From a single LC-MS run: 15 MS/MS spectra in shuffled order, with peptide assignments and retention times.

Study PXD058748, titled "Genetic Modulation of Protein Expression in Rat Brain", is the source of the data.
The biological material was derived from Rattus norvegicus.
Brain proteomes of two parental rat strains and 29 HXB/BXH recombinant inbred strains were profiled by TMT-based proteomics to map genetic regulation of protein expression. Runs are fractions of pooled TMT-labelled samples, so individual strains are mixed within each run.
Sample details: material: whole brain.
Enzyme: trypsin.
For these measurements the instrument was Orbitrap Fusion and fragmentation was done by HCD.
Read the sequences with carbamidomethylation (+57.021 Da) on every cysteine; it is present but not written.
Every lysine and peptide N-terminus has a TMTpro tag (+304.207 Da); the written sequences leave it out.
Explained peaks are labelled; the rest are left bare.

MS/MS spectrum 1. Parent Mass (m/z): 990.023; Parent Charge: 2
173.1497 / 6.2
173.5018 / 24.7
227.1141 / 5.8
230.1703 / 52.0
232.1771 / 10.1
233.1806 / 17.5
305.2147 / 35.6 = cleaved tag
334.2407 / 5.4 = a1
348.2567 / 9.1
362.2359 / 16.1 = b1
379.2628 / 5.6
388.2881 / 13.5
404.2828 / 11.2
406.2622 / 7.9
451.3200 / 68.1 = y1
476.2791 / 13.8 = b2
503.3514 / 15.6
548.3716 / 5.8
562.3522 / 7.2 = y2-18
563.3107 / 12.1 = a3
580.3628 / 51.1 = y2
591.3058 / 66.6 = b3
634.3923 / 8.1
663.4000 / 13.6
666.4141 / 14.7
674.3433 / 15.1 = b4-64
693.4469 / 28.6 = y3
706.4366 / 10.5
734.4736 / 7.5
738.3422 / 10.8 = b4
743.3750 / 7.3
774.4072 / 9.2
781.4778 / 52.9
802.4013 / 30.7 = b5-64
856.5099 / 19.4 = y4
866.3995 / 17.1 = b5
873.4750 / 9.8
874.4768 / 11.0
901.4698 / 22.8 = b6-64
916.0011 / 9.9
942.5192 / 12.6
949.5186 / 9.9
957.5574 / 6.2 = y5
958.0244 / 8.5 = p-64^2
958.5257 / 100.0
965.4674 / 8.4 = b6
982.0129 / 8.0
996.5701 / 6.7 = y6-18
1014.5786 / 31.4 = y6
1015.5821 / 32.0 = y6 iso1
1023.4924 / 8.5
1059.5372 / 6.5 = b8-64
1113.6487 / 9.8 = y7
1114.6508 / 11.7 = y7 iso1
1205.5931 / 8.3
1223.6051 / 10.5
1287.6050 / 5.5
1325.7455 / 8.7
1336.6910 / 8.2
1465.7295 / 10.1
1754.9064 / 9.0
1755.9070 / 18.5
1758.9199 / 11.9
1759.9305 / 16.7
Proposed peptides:
  GNDM(+15.99)QVGTYIEK (almost certain)
RT: 44.7 min

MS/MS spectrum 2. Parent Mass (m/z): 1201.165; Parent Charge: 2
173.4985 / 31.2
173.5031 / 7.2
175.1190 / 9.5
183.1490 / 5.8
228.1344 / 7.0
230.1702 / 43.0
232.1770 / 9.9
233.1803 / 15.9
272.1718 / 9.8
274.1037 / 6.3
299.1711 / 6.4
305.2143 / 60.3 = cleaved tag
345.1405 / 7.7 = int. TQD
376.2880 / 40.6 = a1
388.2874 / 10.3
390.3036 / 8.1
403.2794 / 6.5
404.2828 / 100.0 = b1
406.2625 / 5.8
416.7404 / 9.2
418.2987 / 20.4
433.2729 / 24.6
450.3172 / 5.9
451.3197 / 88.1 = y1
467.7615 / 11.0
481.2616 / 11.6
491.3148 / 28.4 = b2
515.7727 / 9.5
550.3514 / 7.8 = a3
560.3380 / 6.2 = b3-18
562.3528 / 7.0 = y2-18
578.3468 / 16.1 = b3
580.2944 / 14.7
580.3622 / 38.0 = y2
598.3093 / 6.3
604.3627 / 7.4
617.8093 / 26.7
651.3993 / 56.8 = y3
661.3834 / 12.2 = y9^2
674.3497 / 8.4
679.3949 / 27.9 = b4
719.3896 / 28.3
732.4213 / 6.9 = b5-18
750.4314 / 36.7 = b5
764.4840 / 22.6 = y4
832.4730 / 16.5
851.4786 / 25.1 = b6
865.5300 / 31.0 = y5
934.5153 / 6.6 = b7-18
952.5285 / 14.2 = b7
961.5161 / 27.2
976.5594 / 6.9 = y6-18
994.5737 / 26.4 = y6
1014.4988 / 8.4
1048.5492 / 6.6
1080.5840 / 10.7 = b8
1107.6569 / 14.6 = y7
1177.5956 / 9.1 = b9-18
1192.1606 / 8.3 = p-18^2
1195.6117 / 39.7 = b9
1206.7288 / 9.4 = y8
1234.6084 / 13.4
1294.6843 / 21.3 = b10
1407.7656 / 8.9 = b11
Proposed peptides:
  VSSTATTQDVIETLAEK (almost certain)
RT: 91.8 min

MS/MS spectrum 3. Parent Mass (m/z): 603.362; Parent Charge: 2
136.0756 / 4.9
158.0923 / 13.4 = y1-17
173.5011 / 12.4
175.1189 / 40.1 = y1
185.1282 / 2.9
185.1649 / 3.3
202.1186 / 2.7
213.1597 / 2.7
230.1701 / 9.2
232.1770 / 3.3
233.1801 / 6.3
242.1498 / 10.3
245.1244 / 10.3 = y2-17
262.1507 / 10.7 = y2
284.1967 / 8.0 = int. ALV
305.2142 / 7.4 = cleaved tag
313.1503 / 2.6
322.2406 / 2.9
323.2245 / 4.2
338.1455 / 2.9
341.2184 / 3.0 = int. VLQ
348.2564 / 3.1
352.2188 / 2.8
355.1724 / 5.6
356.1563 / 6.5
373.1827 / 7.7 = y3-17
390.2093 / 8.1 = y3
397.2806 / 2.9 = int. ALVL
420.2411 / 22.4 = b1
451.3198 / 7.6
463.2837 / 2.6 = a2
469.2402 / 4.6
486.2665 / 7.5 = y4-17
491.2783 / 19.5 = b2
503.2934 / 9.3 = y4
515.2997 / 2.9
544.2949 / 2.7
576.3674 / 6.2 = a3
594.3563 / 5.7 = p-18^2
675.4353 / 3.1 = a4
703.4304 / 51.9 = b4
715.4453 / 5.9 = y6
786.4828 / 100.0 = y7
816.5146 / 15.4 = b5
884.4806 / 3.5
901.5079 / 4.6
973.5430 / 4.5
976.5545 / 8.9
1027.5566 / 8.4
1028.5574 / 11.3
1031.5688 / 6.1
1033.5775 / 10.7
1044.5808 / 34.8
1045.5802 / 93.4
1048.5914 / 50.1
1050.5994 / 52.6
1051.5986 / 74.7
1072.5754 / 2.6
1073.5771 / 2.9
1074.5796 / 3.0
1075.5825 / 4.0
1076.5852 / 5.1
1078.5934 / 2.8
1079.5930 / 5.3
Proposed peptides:
  DALVLQSR (almost certain)
RT: 36.8 min

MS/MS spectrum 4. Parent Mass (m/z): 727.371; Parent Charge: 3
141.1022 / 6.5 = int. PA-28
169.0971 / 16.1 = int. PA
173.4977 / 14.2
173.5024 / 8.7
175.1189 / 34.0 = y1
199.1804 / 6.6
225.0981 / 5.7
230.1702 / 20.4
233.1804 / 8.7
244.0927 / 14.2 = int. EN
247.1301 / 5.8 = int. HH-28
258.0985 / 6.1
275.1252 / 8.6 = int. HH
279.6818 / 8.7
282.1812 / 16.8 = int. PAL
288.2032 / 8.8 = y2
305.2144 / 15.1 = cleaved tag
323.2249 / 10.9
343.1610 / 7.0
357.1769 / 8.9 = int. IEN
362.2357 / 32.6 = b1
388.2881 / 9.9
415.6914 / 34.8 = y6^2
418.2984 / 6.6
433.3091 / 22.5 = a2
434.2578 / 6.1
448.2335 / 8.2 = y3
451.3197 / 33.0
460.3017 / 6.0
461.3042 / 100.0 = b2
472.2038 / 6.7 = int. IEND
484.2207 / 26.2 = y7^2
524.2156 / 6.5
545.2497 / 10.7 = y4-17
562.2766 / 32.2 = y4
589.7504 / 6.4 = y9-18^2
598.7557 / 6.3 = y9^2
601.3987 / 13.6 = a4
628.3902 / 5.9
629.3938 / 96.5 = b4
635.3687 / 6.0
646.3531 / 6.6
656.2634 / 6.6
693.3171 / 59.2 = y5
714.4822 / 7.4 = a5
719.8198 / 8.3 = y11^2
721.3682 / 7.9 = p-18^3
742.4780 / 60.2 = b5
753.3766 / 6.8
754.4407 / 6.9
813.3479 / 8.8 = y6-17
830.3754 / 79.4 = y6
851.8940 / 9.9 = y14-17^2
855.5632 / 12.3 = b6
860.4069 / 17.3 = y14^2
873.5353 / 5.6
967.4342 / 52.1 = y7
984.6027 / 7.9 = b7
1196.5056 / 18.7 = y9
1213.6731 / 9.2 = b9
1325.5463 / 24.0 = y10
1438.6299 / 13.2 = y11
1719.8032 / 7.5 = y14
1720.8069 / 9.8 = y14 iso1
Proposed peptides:
  GVPALIENDHHMNCIR (almost certain)
RT: 49.2 min

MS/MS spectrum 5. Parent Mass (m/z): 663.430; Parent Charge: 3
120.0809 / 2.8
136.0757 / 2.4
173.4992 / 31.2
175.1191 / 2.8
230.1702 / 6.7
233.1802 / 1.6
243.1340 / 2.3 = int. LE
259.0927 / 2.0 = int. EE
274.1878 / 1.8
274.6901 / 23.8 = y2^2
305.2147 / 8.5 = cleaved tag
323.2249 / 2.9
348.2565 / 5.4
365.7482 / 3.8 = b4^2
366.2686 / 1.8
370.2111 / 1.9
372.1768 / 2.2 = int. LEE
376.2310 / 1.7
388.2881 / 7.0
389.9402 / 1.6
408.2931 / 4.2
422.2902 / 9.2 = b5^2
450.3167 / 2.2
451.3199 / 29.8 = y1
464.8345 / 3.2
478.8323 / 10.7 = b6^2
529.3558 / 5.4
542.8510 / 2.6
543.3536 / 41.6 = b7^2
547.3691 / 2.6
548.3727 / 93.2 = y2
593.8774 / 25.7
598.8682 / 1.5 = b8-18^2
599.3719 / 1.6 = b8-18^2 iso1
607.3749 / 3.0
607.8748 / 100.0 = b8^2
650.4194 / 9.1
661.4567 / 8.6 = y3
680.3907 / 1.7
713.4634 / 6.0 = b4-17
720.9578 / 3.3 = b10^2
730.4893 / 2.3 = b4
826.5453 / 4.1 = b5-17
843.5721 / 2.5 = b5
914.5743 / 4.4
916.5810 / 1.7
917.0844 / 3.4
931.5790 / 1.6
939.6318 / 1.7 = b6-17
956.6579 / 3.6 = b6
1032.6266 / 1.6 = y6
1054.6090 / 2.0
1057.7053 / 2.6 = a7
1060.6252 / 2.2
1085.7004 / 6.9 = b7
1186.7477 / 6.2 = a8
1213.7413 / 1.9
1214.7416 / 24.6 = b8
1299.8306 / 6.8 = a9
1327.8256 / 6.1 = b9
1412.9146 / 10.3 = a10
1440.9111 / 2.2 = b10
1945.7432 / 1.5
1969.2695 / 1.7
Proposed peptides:
  RGIVLLEELLPK (almost certain)
RT: 97.1 min

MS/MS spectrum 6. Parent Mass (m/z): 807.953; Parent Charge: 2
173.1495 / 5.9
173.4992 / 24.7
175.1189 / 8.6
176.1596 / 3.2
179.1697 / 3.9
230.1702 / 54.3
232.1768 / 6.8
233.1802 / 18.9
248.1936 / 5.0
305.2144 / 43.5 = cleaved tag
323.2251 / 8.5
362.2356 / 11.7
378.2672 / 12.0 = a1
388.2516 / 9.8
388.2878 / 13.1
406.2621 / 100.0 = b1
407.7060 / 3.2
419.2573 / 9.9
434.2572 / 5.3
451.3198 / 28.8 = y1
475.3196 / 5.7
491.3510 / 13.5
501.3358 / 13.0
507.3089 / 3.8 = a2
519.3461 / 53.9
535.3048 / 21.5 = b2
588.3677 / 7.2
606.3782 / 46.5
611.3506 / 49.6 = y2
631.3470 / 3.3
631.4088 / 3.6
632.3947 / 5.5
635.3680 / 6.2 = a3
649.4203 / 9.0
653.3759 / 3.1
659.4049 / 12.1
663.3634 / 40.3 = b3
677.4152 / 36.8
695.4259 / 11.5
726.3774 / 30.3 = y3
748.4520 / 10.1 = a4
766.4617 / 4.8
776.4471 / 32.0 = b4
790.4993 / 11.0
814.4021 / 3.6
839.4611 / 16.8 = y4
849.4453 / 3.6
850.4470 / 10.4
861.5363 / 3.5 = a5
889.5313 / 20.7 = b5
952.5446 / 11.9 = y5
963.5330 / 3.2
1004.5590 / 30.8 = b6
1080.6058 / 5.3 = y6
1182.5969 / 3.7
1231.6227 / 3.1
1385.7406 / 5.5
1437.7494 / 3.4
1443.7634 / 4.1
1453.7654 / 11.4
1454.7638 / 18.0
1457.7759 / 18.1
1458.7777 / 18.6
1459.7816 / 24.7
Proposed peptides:
  TEQLLDCK (almost certain)
RT: 48.4 min

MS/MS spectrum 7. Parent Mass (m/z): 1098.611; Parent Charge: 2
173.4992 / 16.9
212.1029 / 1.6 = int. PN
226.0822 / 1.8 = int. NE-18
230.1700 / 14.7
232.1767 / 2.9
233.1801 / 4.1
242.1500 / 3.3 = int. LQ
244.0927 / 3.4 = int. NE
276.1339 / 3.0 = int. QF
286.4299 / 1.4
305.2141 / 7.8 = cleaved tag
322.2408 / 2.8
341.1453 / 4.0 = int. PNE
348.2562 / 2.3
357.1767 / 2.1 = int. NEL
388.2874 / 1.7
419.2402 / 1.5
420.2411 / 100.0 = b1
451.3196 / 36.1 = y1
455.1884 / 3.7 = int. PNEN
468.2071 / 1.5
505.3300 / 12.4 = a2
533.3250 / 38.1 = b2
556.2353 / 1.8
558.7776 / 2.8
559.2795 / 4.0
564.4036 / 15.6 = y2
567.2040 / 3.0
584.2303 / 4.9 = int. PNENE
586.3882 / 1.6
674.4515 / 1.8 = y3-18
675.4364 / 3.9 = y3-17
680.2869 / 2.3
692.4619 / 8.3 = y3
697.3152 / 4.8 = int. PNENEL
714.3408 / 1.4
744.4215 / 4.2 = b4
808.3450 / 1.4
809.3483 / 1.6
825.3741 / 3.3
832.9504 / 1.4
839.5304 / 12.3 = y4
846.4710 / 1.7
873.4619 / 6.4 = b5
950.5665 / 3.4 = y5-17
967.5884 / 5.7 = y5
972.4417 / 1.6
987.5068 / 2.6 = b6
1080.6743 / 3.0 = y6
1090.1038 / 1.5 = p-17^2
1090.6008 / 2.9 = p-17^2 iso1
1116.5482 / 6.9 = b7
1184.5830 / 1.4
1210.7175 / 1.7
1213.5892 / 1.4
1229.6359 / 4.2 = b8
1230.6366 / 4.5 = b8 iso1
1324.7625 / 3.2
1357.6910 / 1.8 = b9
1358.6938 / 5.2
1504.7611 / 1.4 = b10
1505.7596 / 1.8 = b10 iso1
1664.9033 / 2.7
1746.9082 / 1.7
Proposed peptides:
  DIPNENELQFQIK (almost certain)
RT: 82.2 min

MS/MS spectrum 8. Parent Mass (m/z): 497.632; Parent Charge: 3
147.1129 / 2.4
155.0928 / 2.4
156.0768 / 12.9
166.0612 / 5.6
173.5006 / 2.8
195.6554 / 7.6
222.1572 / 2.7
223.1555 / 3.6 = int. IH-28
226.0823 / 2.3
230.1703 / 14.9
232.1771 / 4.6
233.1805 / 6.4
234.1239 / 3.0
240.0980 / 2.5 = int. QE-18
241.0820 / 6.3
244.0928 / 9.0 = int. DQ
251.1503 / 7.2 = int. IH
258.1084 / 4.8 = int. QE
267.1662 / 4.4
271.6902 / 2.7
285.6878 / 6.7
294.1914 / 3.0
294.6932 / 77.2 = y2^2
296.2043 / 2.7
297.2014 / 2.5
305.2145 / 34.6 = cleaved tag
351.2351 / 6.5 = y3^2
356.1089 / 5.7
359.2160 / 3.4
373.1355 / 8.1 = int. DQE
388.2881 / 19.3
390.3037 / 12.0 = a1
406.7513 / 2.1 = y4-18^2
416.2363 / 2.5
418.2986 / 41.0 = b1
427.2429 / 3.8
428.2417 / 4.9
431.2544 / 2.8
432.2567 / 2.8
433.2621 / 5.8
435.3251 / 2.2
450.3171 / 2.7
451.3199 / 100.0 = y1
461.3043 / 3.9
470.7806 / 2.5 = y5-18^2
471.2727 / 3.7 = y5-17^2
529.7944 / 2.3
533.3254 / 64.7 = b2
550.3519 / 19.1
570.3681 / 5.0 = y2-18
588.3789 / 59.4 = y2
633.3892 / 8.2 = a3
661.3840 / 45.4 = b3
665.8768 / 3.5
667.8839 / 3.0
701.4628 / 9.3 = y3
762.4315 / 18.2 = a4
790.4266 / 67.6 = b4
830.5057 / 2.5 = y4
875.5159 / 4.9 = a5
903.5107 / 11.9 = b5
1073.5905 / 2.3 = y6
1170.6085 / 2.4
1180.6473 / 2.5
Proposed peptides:
  IDQEIHK (almost certain)
RT: 34.9 min

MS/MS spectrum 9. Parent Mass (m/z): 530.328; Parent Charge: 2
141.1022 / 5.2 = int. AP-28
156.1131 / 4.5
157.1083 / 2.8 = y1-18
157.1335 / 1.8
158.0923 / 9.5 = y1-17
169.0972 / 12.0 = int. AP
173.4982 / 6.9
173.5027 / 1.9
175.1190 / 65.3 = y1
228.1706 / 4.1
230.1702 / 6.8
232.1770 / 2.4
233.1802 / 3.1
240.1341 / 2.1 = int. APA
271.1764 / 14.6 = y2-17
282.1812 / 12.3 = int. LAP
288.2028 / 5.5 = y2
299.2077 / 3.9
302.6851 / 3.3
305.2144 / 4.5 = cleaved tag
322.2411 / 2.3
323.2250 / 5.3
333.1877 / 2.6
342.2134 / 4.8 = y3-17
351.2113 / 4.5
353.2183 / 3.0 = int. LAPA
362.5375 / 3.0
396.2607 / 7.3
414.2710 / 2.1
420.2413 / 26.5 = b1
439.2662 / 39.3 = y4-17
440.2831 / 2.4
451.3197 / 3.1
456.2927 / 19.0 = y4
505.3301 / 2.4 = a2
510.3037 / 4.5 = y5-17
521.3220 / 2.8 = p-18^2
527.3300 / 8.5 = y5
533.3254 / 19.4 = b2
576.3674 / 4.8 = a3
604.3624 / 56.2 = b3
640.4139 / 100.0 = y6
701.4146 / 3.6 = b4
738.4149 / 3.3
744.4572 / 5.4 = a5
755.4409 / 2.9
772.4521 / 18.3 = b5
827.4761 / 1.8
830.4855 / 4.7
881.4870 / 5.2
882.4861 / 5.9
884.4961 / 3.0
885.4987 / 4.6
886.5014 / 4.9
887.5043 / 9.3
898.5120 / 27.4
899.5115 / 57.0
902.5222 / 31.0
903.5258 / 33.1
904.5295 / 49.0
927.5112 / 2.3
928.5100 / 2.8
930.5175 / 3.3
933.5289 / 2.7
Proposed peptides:
  DLAPALR (almost certain)
RT: 38.2 min

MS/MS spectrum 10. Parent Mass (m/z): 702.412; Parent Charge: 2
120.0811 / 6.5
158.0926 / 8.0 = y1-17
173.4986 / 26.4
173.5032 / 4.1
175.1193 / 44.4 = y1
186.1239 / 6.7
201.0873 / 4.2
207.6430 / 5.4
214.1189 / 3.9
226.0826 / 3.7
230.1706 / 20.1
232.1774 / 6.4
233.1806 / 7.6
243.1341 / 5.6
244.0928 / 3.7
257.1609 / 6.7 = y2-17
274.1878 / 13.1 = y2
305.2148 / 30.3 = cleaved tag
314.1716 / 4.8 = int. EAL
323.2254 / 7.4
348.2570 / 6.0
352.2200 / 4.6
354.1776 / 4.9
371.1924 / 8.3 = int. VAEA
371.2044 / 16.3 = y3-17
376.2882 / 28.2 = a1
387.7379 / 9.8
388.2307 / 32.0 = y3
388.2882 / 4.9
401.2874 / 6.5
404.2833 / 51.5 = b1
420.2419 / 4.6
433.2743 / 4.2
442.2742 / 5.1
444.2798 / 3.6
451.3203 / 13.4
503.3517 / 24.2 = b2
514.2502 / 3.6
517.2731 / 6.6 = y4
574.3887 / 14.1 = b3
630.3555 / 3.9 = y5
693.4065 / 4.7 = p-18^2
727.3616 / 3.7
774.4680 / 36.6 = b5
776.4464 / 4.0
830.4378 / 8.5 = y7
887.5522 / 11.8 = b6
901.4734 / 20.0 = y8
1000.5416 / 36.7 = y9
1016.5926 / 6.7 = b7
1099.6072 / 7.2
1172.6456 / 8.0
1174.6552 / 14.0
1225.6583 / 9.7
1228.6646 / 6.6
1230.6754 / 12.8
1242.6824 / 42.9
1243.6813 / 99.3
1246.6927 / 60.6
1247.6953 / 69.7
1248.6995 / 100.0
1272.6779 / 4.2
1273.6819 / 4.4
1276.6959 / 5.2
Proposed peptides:
  VVAEALENVR (almost certain)
RT: 73.6 min

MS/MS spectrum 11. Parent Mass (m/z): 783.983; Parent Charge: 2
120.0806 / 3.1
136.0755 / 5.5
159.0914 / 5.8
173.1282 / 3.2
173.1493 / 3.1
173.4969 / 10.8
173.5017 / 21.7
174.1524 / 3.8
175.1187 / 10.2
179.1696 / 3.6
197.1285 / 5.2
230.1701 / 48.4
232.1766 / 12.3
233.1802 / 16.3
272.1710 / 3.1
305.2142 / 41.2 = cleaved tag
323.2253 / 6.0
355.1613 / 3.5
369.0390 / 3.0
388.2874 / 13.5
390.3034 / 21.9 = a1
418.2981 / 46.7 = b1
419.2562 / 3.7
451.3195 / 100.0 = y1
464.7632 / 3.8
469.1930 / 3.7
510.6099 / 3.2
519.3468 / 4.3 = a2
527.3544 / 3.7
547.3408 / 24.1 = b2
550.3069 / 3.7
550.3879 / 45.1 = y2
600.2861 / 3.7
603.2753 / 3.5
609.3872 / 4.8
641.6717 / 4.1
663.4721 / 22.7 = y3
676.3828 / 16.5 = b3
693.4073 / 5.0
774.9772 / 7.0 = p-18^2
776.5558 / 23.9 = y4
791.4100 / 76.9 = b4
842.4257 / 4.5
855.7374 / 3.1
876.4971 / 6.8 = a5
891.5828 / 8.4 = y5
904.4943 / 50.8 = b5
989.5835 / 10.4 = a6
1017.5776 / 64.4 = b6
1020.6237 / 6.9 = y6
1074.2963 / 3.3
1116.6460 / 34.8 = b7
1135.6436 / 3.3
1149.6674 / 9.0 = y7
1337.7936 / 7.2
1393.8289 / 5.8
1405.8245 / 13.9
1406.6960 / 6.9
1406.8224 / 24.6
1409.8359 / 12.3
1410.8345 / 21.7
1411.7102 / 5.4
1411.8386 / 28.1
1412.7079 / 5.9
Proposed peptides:
  LEEDLLVK (almost certain)
RT: 80.2 min

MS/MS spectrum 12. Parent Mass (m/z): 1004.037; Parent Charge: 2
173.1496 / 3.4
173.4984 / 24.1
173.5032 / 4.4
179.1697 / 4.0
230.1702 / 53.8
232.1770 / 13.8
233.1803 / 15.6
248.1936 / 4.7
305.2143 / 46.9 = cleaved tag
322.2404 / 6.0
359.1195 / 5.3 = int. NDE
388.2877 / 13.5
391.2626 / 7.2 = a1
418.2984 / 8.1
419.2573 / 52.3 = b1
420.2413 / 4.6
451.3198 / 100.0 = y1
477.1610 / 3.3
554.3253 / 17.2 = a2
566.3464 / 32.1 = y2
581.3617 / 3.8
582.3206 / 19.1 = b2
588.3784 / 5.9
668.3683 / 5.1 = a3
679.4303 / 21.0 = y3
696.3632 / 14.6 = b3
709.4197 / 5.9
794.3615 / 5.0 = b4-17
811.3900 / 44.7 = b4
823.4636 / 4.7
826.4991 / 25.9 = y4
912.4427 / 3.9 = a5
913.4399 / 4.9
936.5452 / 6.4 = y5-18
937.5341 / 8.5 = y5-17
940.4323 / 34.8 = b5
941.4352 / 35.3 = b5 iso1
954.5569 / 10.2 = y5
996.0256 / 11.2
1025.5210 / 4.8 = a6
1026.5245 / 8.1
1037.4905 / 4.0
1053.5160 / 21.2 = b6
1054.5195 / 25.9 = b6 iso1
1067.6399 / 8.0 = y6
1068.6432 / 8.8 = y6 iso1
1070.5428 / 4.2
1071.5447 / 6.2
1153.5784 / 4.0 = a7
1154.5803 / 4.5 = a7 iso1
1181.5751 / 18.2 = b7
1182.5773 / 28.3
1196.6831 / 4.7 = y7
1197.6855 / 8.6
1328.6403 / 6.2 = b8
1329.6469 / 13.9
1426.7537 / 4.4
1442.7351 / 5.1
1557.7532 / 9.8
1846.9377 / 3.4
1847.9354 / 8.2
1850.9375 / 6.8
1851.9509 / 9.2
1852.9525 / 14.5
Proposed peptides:
  NYNDELQFLDK (almost certain)
RT: 83.1 min

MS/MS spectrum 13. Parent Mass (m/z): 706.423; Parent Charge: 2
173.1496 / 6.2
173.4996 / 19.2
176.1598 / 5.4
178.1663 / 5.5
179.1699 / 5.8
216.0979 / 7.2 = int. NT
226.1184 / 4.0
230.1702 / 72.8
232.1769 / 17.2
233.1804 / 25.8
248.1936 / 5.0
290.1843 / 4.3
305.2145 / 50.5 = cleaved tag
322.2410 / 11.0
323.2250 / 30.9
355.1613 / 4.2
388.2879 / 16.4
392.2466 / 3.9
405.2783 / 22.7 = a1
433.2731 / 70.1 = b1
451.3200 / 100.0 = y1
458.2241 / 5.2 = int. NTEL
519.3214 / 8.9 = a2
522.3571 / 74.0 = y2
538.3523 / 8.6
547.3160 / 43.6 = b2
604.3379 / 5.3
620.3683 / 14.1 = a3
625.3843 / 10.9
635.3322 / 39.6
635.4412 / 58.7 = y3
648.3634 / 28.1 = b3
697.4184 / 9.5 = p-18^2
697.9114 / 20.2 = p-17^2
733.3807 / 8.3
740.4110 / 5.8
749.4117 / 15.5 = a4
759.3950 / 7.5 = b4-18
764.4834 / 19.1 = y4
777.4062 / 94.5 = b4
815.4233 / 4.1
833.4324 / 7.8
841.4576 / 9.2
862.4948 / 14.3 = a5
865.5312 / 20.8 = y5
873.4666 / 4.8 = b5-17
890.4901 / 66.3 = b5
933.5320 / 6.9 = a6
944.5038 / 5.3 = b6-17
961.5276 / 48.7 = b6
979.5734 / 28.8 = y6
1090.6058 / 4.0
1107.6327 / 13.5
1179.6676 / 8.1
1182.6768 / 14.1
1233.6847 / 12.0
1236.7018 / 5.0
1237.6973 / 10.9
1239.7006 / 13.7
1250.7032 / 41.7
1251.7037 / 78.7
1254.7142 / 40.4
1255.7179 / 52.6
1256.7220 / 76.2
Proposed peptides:
  QNTELAK (almost certain)
RT: 25.6 min

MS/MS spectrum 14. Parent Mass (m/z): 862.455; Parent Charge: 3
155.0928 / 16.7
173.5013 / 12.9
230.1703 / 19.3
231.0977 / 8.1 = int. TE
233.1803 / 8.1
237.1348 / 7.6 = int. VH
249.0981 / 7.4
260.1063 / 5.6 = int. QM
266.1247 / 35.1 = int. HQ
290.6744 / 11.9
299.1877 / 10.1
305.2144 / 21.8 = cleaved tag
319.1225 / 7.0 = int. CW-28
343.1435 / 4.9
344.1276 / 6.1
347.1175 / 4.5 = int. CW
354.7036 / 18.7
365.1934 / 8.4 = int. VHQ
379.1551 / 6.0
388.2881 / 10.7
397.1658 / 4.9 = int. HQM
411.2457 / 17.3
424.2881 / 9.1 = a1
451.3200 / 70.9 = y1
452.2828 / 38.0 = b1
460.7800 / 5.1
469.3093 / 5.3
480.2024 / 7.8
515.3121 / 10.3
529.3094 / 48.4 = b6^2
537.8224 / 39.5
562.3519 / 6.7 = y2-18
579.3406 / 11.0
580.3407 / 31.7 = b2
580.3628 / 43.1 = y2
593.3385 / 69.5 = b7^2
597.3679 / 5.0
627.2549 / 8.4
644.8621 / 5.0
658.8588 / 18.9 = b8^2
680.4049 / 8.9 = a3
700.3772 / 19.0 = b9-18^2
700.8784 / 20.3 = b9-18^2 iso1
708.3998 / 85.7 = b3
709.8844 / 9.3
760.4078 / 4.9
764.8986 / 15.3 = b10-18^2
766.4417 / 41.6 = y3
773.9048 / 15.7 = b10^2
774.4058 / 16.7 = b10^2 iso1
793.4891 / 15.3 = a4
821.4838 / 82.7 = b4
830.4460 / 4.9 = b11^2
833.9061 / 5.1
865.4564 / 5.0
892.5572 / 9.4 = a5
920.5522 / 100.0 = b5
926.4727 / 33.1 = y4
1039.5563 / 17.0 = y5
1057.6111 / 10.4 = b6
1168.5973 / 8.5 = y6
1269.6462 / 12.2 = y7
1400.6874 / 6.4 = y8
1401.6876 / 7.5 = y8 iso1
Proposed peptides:
  FQQLVHQMTELCWEK (almost certain)
RT: 95.8 min

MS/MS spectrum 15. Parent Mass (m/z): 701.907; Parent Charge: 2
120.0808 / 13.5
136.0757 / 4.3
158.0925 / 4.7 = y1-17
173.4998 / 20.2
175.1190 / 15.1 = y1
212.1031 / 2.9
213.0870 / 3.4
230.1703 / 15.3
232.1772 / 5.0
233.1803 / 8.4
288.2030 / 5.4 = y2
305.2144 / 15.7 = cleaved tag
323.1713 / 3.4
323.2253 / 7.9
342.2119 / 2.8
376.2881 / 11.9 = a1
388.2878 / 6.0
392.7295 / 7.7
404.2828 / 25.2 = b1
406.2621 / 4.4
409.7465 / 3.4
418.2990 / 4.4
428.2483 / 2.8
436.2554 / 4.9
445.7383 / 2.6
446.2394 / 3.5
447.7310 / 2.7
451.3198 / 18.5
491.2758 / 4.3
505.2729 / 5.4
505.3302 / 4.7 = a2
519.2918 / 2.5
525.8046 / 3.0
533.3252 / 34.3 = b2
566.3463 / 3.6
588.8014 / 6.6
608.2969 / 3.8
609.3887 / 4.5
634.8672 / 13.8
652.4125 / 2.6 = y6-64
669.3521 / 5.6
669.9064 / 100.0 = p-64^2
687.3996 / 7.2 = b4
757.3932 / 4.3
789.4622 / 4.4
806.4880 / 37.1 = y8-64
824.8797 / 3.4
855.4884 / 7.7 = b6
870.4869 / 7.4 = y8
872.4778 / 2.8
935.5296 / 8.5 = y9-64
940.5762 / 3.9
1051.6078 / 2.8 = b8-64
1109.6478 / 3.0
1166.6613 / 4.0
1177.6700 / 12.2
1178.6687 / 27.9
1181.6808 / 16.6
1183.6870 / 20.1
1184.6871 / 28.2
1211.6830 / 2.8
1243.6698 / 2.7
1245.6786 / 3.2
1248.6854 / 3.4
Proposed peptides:
  VEPGPALM(+15.99)LR (almost certain)
RT: 53.0 min